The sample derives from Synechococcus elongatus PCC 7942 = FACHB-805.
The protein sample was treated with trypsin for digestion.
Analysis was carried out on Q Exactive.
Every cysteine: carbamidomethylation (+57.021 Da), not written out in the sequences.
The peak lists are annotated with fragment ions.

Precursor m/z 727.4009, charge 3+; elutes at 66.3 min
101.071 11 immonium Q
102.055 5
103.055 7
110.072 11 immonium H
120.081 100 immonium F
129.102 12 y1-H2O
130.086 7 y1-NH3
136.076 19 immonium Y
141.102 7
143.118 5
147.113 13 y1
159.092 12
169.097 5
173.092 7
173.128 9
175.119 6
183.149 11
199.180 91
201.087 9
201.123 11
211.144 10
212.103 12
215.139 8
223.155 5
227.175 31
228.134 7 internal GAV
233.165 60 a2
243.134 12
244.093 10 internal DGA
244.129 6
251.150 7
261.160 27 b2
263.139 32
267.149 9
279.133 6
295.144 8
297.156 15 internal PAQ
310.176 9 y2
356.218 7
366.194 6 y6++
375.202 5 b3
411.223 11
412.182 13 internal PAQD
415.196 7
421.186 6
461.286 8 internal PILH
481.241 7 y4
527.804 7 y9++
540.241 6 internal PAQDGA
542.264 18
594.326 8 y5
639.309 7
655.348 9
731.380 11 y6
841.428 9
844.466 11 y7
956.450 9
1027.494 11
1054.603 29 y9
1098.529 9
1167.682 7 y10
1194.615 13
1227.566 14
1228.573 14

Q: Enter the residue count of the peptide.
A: The peptide has 20 residues.

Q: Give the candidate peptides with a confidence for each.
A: FLNPAQDGAVLPILHLNGYK
Assignment confidence: 99%
Likely co-fragmented peptide: LIEAADWLMTYK, 2+, precursor 727.37. Ions: b2 227.18, b3 356.22, y3 411.22, y4 542.26, y5 655.35, y6 841.43, y7 956.45, y8 1027.49, y9 1098.53, y10 1227.57